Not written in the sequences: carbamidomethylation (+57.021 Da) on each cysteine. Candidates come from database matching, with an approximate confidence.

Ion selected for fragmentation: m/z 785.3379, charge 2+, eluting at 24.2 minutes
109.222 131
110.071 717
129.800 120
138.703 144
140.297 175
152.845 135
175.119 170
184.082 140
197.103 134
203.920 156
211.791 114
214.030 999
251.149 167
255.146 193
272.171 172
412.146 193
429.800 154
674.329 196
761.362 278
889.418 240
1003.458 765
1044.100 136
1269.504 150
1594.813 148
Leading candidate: QDADHNQSIECPR
Confidence: near certain
Modified residues: only the fixed ones | Monoisotopic mass: 1568.6638 Da | Precursor error: -1.6 ppm | Matched intensity: 49% | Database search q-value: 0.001 | Protein match: Phosphopantothenoylcysteine decarboxylase subunit SIS2 (SIS2, P36024) | Residues the ladder does not order: Q1-H5, I9-C11
Peak identities:
y1 175.119
y2 272.171
y5 674.329
y6 761.362
y7 889.418
y8 1003.458
y2-NH3 255.146
b4-H2O 412.146
immonium H 110.071

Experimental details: Organism: Saccharomyces cerevisiae. Cells lysed by sonication in ProteaseMAX, reduced, alkylated, trypsin digested, desalted on Oasis HLB. Nano LC C18 (120 min gradient) on Q Exactive HF, DDA top 15. Conditions of this sample: medium: YPD. Digestion: trypsin. Instrument = Q Exactive HF.